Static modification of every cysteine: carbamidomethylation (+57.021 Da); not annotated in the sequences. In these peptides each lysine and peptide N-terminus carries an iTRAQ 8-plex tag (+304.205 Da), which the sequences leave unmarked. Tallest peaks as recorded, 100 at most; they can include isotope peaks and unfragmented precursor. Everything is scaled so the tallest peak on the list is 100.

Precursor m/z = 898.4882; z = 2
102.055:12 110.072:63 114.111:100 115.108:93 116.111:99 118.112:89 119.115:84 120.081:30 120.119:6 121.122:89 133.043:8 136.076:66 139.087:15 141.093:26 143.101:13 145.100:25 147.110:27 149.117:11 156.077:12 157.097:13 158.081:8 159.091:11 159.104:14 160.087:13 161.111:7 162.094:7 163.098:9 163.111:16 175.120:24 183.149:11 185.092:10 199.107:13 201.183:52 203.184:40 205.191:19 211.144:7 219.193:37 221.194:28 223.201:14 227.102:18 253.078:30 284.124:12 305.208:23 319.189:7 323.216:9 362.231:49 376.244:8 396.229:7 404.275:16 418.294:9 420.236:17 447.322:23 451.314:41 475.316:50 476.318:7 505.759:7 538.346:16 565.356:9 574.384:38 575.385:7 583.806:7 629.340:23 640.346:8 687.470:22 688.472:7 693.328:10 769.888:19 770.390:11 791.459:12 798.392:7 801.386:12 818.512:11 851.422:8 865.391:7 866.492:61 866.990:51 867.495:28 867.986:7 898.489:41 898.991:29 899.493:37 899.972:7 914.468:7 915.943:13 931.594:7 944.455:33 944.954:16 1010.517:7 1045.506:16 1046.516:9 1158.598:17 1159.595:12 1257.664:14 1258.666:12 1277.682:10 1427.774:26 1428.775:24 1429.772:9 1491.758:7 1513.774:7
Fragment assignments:
- 175.120: y1
- 693.328: y6
- 865.391: y8
- 362.231: b1
- 475.316: b2
- 574.384: b3
- 687.470: b4
- 818.512: b5
- 931.594: b6
- 629.340: y6-CH4SO
- 801.386: y8-CH4SO
- 914.468: y9-CH4SO
- 1045.506: y10-CH4SO
- 1158.598: y11-CH4SO
- 1257.664: y12-CH4SO
- 447.322: a2
- 866.492: p-CH4SO(2+)
- 898.489: p(2+)
- 114.111: reporter ion
- 115.108: reporter ion
- 116.111: reporter ion
- 118.112: reporter ion
- 119.115: reporter ion
- 120.119: reporter ion
- 121.122: reporter ion
- 476.318: b2 M+1
- 575.385: b3 M+1
- 688.472: b4 M+1
- 866.990: p-CH4SO(2+) M+1
- 867.495: p-CH4SO(2+) M+2
- 898.991: p(2+) M+1
- 899.493: p(2+) M+2
- 1046.516: y10-CH4SO M+1
- 1159.595: y11-CH4SO M+1
- 1258.666: y12-CH4SO M+1
Best candidate: GIVIMIGDNTVM(+15.99)GR
Match confidence: confident, 99%
Observed mass: 1794.962 Da; Stretches of unproven order: G7-D8, N9-G13

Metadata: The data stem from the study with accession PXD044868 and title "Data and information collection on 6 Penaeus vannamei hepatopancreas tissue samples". The sample under study is from Penaeus vannamei. Recorded for this sample: material: hepatopancreas; treatment: white spot syndrome virus infection; time: 12 h post infection. The proteins were cleaved with trypsin. Instrument: Q Exactive HF.